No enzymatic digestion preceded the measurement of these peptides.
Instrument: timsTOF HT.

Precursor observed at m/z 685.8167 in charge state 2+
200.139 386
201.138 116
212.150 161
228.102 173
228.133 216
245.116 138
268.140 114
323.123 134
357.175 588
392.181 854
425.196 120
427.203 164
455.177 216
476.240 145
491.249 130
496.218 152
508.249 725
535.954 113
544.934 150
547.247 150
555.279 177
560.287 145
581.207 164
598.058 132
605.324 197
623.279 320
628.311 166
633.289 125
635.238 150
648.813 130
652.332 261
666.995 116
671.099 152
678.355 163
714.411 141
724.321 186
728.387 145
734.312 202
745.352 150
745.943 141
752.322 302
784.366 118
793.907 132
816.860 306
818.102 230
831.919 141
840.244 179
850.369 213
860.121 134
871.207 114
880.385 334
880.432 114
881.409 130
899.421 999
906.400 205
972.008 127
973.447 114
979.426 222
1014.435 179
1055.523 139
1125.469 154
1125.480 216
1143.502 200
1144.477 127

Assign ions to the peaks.
392.181 y3 +PEF | 491.249 y4 +V | 628.311 y5 +H | 899.421 y8 +PSS | 1014.435 y9 +D | 1143.502 y10 +E | 228.133 b2 +NI | 357.175 b3 +E | 880.385 b8 | 784.366 y7-H2O | 881.409 y8-H2O | 1125.480 y10-H2O | 455.177 b4-NH3 | 200.139 a2 | 508.249 int(PSSHV)

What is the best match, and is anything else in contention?
NIEDPSSHVPEF, very strong, 99%

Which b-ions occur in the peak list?
b2, b3 and b8.

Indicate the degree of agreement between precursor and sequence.
Expected m/z 685.8148; deviation +2.8 ppm.

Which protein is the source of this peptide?
Fibrinogen alpha chain (Fga, E9PV24), residues 495 to 506; the same sequence is also encoded elsewhere (other genes: 1).

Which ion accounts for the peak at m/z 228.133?
The annotation at m/z 228.133 is b2, which stands for the first 2 residues (NI), charge 1+.